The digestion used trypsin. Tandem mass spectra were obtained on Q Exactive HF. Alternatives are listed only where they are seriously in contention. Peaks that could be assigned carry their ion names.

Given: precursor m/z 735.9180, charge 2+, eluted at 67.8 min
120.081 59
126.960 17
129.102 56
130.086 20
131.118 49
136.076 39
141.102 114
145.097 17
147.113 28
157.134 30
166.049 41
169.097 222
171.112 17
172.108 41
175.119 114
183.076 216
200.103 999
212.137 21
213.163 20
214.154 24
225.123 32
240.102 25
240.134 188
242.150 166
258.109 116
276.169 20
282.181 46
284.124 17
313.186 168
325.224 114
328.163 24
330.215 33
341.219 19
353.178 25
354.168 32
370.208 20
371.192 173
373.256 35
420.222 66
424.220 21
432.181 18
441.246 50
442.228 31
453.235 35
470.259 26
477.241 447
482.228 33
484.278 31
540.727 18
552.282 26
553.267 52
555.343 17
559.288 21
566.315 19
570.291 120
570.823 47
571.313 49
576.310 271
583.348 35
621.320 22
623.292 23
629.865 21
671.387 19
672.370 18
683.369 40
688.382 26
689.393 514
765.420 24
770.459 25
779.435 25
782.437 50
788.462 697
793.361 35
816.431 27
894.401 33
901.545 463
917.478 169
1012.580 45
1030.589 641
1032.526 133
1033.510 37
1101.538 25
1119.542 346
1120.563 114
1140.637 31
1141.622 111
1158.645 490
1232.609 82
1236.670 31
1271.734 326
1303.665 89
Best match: no confident match
Precursor neutral mass: 1469.821 Da